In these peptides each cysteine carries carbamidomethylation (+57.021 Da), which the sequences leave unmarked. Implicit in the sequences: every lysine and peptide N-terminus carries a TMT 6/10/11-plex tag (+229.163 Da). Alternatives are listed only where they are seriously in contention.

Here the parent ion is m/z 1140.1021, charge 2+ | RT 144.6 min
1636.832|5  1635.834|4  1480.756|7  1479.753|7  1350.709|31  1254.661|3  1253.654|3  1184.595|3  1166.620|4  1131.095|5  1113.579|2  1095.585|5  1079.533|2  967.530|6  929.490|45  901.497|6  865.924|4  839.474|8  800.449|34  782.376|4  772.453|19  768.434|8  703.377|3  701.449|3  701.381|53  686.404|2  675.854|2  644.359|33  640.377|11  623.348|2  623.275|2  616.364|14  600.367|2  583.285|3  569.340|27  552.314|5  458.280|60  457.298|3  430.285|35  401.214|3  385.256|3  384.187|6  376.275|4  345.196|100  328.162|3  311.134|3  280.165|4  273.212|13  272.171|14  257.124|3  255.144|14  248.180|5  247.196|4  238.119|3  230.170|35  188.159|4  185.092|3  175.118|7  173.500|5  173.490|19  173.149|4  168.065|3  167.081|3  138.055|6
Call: DIWGVEPSAQQAQAPSLPR [firm]
Formula: C98[13C]4H160N27[15N]O31 | Theoretical neutral mass: 2278.1909 Da | Precursor error: -0.5 ppm | Share of listed intensity explained: 86% | Bond coverage: 17 of 18 | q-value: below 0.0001 | Observed mass: 2278.190 Da
Assigned peaks: 345.196 (b1), 458.280 (b2), 701.381 (b4), 929.490 (b6), 230.170 (tag ion), 430.285 (a2), 800.449 (b5), 644.359 (b3), 1350.709 (y13), 569.340 (y5), 772.453 (a5), 272.171 (y2), 616.364 (a3), 255.144 (y2-NH3), 640.377 (y6), 768.434 (y7), 839.474 (y8), 1480.756 (y14 M+1), 1479.753 (y14), 175.118 (y1), 901.497 (a6), 384.187 (internal PSAQ), 967.530 (y9), 1131.095 (prec-H2O 2+), 1095.585 (y10), 1636.832 (y16 M+1), 552.314 (y5-NH3), 1166.620 (y11), 1635.834 (y16), 328.162 (internal AQQ), 1254.661 (y12 M+1), 185.092 (internal PS), 385.256 (y3), 257.124 (internal QQ), 167.081 (internal PS-H2O), 1253.654 (y12), 583.285 (internal PSAQQA), 1113.579 (b8), 623.348 (y6-NH3), 675.854 (y13 2+)

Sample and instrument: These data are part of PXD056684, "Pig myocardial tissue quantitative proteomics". Organism(s): Sus scrofa domesticus. Sample conditions: strain: Large White; material: myocardial tissue. Proteins were cut into peptides with trypsin. Acquired on Orbitrap Fusion with HCD.